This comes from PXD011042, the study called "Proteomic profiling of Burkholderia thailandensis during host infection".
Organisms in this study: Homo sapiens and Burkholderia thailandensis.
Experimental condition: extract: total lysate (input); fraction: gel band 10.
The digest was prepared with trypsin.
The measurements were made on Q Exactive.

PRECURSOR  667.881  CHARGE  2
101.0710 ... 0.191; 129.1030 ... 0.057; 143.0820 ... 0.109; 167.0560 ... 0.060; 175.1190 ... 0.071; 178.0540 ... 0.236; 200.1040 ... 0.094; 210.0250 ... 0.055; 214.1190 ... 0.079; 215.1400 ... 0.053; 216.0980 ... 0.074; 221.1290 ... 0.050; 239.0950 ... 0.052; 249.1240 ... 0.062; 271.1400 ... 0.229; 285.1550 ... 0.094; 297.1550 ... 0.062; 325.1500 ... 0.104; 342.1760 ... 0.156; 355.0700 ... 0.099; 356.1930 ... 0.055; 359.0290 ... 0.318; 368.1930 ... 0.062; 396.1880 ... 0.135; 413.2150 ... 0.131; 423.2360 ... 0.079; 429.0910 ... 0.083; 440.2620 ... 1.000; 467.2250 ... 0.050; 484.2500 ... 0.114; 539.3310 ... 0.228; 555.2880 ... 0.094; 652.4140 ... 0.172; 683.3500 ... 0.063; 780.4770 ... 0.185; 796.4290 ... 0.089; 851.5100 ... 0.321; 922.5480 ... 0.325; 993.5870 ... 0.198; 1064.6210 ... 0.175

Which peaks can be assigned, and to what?
175.12: y1 | 440.26: y4 | 539.33: y5 | 652.41: y6 | 780.48: y7 | 851.51: y8 | 922.55: y9 | 993.59: y10 | 1064.62: y11 | 143.08: b2 | 271.14: b3 | 342.18: b4 | 413.22: b5 | 484.25: b6 | 555.29: b7 | 683.35: b8 | 796.43: b9 | 423.24: y4-NH3 | 325.15: b4-NH3 | 396.19: b5-NH3 | 467.23: b6-NH3 | 200.10: AQ internal | 214.12: AAA internal | 285.16: AAAA internal | 101.07: Q immonium

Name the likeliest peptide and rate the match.
AAQAAAAQIVPPAR
Probability correct: 99%

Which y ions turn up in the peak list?
y1, y4, y5, y6, y7, y8, y9, y10 and y11.

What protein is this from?
Ribonuclease E (rne, A0AAW9D364, Burkholderia thailandensis), residues 1034 to 1047.

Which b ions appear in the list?
b2, b3, b4, b5, b6, b7, b8 and b9.